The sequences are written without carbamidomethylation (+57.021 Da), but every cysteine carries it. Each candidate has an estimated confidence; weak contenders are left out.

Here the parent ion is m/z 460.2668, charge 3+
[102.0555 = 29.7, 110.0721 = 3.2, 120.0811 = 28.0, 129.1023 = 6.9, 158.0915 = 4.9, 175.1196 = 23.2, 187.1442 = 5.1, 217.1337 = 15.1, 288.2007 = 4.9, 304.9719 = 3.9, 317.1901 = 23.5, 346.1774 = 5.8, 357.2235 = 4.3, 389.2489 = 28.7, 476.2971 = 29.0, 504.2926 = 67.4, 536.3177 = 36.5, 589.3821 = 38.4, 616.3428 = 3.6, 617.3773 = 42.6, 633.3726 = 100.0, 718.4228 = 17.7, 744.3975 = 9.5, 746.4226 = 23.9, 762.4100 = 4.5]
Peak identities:
633.3726  y5+
504.2926  b4+
617.3773  b5+
589.3821  a5+
536.3177  y4+
102.0555  E immonium
476.2971  a4+
389.2489  y3+
120.0811  b2-NH3++
746.4226  b6+
317.1901  y5++
175.1196  y1+
718.4228  a6+
744.3975  y6-H2O+
346.1774  internal-PFT
288.2007  y2+
158.0915  y1-NH3+
762.4100  y6+
357.2235  b3+
616.3428  y5-NH3+
Top candidate: RVTFIEPFTLR
Chance of being right: 99%
Modifications: none
Molecular formula: C65H103N17O16
Error: +1.2 ppm
Explained intensity: 94%
Cleavages seen: 8 of 10
Protein: Sema domain-containing protein (DPMN_017319, A0A9D4S779)
Protein positions: 521-531
Species: Dreissena polymorpha
Measured neutral mass: 1377.779 Da
Stretches of unproven order: R1-T3

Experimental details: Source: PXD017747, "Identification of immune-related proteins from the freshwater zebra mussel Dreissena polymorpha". Sample origin: Dreissena polymorpha. Digested with trypsin. Mass spectrometer used: Q Exactive HF.